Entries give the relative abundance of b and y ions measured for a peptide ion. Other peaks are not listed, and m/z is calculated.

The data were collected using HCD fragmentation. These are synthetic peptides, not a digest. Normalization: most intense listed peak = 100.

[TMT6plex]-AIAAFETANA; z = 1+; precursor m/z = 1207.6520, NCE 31
204.098 2 y(2)
301.207 46 b(1)
376.183 1 y(4)
414.291 61 b(2)
485.328 81 b(3)
556.366 100 b(4)
703.434 54 b(5)
832.477 70 b(6)
933.524 38 b(7)
1004.561 19 b(8)
1118.604 14 b(9)

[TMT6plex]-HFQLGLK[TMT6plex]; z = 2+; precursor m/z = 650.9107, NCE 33
367.229 100 b(1)
376.276 54 y(1)
489.360 16 y(2)
514.298 42 b(2)
546.381 73 y(3)
642.356 60 b(3)
659.465 51 y(4)
755.440 27 b(4)
787.524 44 y(5)
812.462 15 b(5)
925.546 18 b(6)
934.592 82 y(6)

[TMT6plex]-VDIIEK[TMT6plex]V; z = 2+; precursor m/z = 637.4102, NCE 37
118.086 2 y(1)
329.239 37 b(1)
444.266 100 b(2)
475.344 38 y(2)
557.350 43 b(3)
578.871 29 b(6)++
604.387 37 y(3)
670.434 34 b(4)
717.471 31 y(4)
799.476 32 b(5)
830.555 44 y(5)
945.582 38 y(6)

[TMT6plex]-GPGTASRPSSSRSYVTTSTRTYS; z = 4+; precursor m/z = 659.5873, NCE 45
106.050 11 y(1)
269.113 18 y(2)
287.192 73 b(1)
428.746 73 b(7)++
441.266 62 b(3)
457.583 29 b(12)+++
477.272 13 b(8)++
486.593 8 b(13)+++
526.262 10 y(4)
540.948 15 b(14)+++
542.314 100 b(4)
564.304 21 b(10)++
573.971 13 b(15)+++
607.820 23 b(11)++
613.351 50 b(5)
627.310 34 y(5)
641.336 17 b(17)+++
670.346 22 b(18)+++
698.679 9 y(19)+++
700.383 27 b(6)
704.029 19 b(19)+++
714.342 51 y(6)
732.361 8 y(20)+++
798.387 30 y(14)++
815.389 63 y(7)
841.903 19 y(15)++
890.429 90 y(16)++
916.437 86 y(8)
1015.505 33 y(9)
1178.569 10 y(10)
1265.601 9 y(11)

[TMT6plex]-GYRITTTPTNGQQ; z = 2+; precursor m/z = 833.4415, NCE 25
147.076 12 y(1)
275.135 2 y(2)
332.156 4 y(3)
511.795 2 b(7)++
610.845 3 b(9)++
644.300 36 y(6)
667.867 12 b(10)++
696.378 13 b(11)++
719.440 4 b(4)
745.348 4 y(7)
760.407 100 b(12)++
820.488 4 b(5)
921.536 6 b(6)
1022.583 26 b(7)
1220.684 4 b(9)
1334.727 7 b(10)
1391.748 5 b(11)
1519.807 5 b(12)

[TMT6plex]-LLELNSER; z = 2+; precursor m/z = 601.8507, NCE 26
175.119 100 y(1)
304.162 7 y(2)
343.254 48 b(1)
391.194 5 y(3)
456.338 22 b(2)
505.237 6 y(4)
585.381 64 b(3)
618.321 42 y(5)
698.465 27 b(4)
747.363 22 y(6)
812.508 31 b(5)
860.447 63 y(7)
899.540 20 b(6)
1028.583 86 b(7)

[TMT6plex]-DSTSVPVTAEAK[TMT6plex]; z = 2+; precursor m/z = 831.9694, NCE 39
345.197 29 b(1)
376.276 33 y(1)
432.229 16 b(2)
447.313 42 y(2)
533.277 27 b(3)
576.355 16 y(3)
620.309 100 b(4)
647.393 18 y(4)
719.377 67 b(5)
748.440 26 y(5)
816.430 5 b(6)
847.509 4 y(6)
915.498 11 b(7)
944.561 90 y(7)
1016.546 4 b(8)
1043.630 6 y(8)
1087.583 3 b(9)
1130.662 6 y(9)
1216.626 4 b(10)
1231.710 2 y(10)
1287.663 2 b(11)
1318.742 3 y(11)

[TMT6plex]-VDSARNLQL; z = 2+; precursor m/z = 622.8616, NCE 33
260.160 14 y(2)
329.239 28 b(1)
379.722 21 b(5)++
436.743 24 b(6)++
444.266 76 b(2)
493.285 17 b(7)++
531.298 7 b(3)
557.314 100 b(8)++
602.335 21 b(4)
643.389 3 y(5)
714.426 7 y(6)
801.458 62 y(7)
916.485 28 y(8)
985.563 3 b(7)

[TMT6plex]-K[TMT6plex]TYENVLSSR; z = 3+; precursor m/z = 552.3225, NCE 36
175.119 24 y(1)
262.151 4 y(2)
294.218 6 b(1)++
344.742 7 b(2)++
349.183 7 y(3)
426.273 9 b(3)++
462.267 11 y(4)
490.794 28 b(4)++
547.816 100 b(5)++
561.336 9 y(5)
587.428 3 b(1)
597.350 50 b(6)++
653.892 19 b(7)++
675.378 20 y(6)
697.408 8 b(8)++
740.924 12 b(9)++
804.421 13 y(7)
967.484 10 y(8)
980.582 2 b(4)
1068.532 16 y(9)
1094.625 5 b(5)
1193.693 1 b(6)

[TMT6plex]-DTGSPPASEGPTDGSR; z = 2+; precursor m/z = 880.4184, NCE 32
175.119 9 y(1)
262.151 1 y(2)
319.172 100 y(3)
345.197 28 b(1)
434.199 3 y(4)
446.245 11 b(2)
503.266 12 b(3)
537.247 1 y(11)++
585.773 14 y(12)++
590.298 61 b(4)
632.300 4 y(6)
687.351 3 b(5)
689.321 37 y(7)
784.404 1 b(6)
818.364 3 y(8)
855.441 12 b(7)
905.396 7 y(9)
942.473 7 b(8)
976.433 3 y(10)
1071.516 23 b(9)
1073.486 10 y(11)
1128.537 7 b(10)
1170.539 43 y(12)
1257.571 5 y(13)
1314.592 9 y(14)
1326.637 2 b(12)
1415.640 15 y(15)
1441.664 32 b(13)
1585.718 3 b(15)

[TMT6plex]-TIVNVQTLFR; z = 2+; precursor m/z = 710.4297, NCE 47
175.119 81 y(1)
322.187 15 y(2)
331.218 92 b(1)
435.271 12 y(3)
444.302 77 b(2)
536.319 9 y(4)
543.370 50 b(3)
657.413 100 b(4)
664.378 6 y(5)
756.482 24 b(5)
763.446 5 y(6)
877.489 8 y(7)
884.540 12 b(6)
976.557 5 y(8)
985.588 2 b(7)
1089.641 4 y(9)
1245.740 2 b(9)